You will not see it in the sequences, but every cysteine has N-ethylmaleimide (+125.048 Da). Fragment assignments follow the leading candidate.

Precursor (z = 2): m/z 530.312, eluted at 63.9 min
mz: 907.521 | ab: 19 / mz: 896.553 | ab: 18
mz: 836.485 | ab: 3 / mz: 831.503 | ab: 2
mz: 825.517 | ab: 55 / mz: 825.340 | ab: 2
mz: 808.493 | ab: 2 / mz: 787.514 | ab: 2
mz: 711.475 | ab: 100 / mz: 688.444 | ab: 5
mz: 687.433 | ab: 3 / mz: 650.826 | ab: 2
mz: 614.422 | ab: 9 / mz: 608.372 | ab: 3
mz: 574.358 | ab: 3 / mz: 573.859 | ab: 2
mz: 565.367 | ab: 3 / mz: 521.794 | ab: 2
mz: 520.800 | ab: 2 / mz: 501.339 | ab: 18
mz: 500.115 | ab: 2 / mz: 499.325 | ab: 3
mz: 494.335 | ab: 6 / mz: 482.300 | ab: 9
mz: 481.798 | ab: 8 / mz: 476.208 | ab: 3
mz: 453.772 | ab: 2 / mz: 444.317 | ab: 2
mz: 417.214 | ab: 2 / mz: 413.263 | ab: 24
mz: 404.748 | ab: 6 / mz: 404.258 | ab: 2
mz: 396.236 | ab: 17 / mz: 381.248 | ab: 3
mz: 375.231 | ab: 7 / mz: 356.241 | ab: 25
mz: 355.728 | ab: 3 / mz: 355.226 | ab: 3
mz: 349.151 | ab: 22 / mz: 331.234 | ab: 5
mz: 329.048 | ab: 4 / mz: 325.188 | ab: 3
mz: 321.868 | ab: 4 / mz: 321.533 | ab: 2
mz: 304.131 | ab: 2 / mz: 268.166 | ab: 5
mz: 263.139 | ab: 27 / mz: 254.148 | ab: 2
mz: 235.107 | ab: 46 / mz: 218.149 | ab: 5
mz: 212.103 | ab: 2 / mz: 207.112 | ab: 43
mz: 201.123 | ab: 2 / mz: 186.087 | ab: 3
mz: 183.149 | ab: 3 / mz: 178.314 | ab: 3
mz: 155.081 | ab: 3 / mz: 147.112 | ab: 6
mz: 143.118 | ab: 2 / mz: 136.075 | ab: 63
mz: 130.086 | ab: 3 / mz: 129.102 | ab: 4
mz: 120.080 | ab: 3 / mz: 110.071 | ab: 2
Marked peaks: y1+ 147.112, y2+ 218.149, y3+ 331.234, y4+ 444.317, y5+ 501.339, y6+ 614.422, y7+ 711.475, y7++ 356.241, y8+ 825.517, y8++ 413.263, y9+ 896.553, b2+ 235.107, b3+ 349.151, y1-H2O+ 129.102, y1-NH3+ 130.086, y2-NH3+ 201.123, y8-NH3+ 808.493, y8-NH3++ 404.748, a2+ 207.112, p-NH3++ 521.794, internal AN 186.087, internal NP 212.103, internal PIG 268.166, internal NPI 325.188, internal PIGL 381.248, internal PIGLI 494.335, internal PIGLIA 565.367, imm(Y) 136.075
Hits:
- YANPIGLIAK, probability 99%
Mods: none
Intensity explained: 75%
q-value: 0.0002
Specificity: one end was not made by the enzyme
Order not shown by the fragments: none

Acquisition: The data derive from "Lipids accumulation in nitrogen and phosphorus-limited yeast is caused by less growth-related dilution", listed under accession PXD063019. Species listed for the study: Yarrowia lipolytica and Rhodotorula toruloides. Sample details: strain: IFO0880; material: cells; method: label-free data-dependent acquisition, Orbitrap Fusion Lumos. Protease used: trypsin. Acquired with HCD fragmentation.